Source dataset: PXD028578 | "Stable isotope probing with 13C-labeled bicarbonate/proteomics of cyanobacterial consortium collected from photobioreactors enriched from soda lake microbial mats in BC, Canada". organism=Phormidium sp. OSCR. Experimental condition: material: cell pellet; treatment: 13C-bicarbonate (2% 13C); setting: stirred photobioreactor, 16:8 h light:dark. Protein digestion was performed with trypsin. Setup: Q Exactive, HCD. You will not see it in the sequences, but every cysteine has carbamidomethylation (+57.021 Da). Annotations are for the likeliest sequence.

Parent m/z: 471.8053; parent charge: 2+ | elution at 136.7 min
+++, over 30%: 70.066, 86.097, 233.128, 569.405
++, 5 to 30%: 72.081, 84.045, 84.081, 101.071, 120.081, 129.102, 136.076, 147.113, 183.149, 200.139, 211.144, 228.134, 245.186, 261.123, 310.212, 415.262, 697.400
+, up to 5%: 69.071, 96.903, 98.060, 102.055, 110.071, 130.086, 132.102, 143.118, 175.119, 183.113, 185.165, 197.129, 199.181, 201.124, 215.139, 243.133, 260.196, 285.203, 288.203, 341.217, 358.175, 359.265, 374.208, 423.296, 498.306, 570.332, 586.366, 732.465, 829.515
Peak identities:
147.113 y1 +K
260.196 y2 +L
359.265 y3 +V
569.405 y5 +PI
285.203 y5 2+
732.465 y6 +Y
829.515 y7 +P
415.262 y7 2+
211.144 b2 +IP
374.208 b3 +Y
129.102 y1-H2O
130.086 y1-NH3
183.149 a2
233.128 int PY-CO
261.123 int PY
310.212 int PIV
358.175 int PYP
423.296 int PIVL
570.332 int PYPIV
70.066 imm P
72.081 imm V
84.081 imm K-NH3
86.097 imm L/I
136.076 imm Y
Top candidate: IPYPIVLK (0.98)
Mods: none; Error: +1.1 ppm; Backbone bonds with an ion: 6 of 7; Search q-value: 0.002; Observed mass: 941.596 Da; Order not shown by the fragments: P4-I5